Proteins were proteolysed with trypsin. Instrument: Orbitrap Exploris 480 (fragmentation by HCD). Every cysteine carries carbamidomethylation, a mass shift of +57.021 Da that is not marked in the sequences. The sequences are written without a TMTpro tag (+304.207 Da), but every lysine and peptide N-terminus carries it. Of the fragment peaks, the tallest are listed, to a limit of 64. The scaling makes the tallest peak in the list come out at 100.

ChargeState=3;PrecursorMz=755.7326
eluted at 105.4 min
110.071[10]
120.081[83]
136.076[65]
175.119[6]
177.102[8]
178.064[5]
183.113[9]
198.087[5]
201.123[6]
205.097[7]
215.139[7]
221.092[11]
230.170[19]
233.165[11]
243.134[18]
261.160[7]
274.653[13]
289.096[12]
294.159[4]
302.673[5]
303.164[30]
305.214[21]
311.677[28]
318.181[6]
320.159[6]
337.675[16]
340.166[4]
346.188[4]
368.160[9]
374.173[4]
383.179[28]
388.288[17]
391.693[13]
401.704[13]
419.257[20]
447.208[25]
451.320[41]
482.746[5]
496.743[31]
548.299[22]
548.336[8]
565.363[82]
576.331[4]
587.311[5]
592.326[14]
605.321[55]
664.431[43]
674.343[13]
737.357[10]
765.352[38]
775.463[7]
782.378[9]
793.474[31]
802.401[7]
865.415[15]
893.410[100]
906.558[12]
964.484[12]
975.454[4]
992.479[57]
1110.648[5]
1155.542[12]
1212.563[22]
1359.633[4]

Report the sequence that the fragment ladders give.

The neutral mass of the precursor (m/z 755.7326, 3+) is 2264.176 Da.

y series, reading in from the C-terminus, initial value water plus a proton (19.018):
y1 451.320: +432.302 = K(+304.21)
y2 565.363: +114.043 = N
y3 664.431: +99.068 = V
y4 793.474: +129.043 = E
y5 906.558: +113.084 = L/I
y7 1110.648: +204.090 = maybe F + G; order not shown
MH+ minus the last y ion: 1154.54 = unidentified residues

We read the b series from the N-terminus, starting from a proton (1.007):
b1 419.257: +418.250 = N with the terminal +304.21
b2 548.299: +129.042 = E
b3 605.321: +57.022 = G
b4 765.352: +160.031 = C(+57.02)
b5 893.410: +128.058 = Q
b6 992.479: +99.069 = V
b7 1155.542: +163.063 = Y
b8 1212.563: +57.021 = G
b9 1359.633: +147.070 = F

Peptide match NEGCQVYGFLEVNK; calc. mass 2264.176 Da. The steps do not tell L from I, so the letters chosen there are not shown by the ladders.

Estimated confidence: 0.99
Fragment ions: 893.41: b5+, 120.08: immonium F, 565.36: y2+, 136.08: immonium Y, 992.48: b6+, 605.32: b3+, 664.43: y3+, 451.32: y1+, 765.35: b4+, 793.47: y4+, 548.30: b2+, 1212.56: b8+, 305.21: cleaved tag, 419.26: b1+, 243.13: internal LE, 865.42: a5+, 1155.54: b7+, 906.56: y5+, 964.48: a6+, 289.10: internal CQ, 233.17: internal FL-CO, 221.09: internal YG, 737.36: a4+, 368.16: internal YGF, 548.34: y2-NH3+, 177.10: internal GF-CO, 261.16: internal FL, 775.46: y4-H2O+, 205.10: internal GF, 215.14: internal LE-CO, 318.18: internal GFL, 320.16: internal VYG, 1110.65: y7+, 587.31: b3-H2O+, 975.45: b6-NH3+, 1359.63: b9+